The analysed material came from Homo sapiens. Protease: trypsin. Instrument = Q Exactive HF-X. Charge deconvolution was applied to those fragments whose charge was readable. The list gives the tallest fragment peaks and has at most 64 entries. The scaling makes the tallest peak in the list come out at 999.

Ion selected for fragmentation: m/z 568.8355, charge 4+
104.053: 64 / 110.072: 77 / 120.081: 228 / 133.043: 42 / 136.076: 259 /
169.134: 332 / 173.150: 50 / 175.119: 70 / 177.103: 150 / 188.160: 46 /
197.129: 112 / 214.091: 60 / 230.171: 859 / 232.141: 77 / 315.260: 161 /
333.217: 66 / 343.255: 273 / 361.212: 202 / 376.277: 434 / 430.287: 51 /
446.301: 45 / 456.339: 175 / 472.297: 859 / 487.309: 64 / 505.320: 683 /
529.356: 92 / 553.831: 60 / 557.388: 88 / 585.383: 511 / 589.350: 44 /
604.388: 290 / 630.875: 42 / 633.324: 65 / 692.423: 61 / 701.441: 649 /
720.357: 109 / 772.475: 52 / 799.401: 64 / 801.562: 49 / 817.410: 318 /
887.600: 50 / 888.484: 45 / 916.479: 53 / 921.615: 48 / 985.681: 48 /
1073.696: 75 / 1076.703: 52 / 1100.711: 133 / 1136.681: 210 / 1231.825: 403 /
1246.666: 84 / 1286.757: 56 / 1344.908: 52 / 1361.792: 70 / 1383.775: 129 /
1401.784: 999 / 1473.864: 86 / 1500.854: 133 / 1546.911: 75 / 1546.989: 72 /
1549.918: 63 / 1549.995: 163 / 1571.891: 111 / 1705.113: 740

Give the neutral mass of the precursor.
A neutral mass of 2271.313 Da follows from (m/z − 1.00728) × 4.

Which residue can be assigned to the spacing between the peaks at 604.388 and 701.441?
They sit 97.053 apart, and that matches proline (P) (residue mass 97.053).

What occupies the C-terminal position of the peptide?
Lysine [K].

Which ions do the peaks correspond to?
{"y1": 376.277, "y2": 505.320, "y3": 604.388, "y4": 701.441, "y5": 772.475, "b1": 343.255, "b2": 472.297, "b3": 585.383, "b7": 1286.757, "b8": 1401.784, "b9": 1500.854, "b10": 1571.891, "y2-H2O": 487.309, "b8-H2O": 1383.775, "a1": 315.260, "a3": 557.388, "internal-PV-CO": 169.134, "internal-PV": 197.129, "internal-C[Carbamidomethyl]K[TMT6plex]D": 633.324, "internal-SC[Carbamidomethyl]K[TMT6plex]D": 720.357, "internal-PSC[Carbamidomethyl]K[TMT6plex]D": 817.410, "internal-PSC[Carbamidomethyl]K[TMT6plex]DV": 916.479, "C(cam) immonium": 133.043, "whole tag": 230.171}

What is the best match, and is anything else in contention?
[TMT6plex]-IEIPSC[Carbamidomethyl]K[TMT6plex]DVAPVEK[TMT6plex] (secure)

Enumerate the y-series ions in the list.
y1, y2, y3, y4 and y5.

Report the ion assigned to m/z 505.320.
Ion y2 is the peak at m/z 505.320: the last 2 residues (EK), charge 1+.

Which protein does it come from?
Structural maintenance of chromosomes flexible hinge domain-containing protein 1 (SMCHD1, A6NHR9), residues 1013 to 1026.

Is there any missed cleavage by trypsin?
Cleavage did not occur after K7; the total is 1.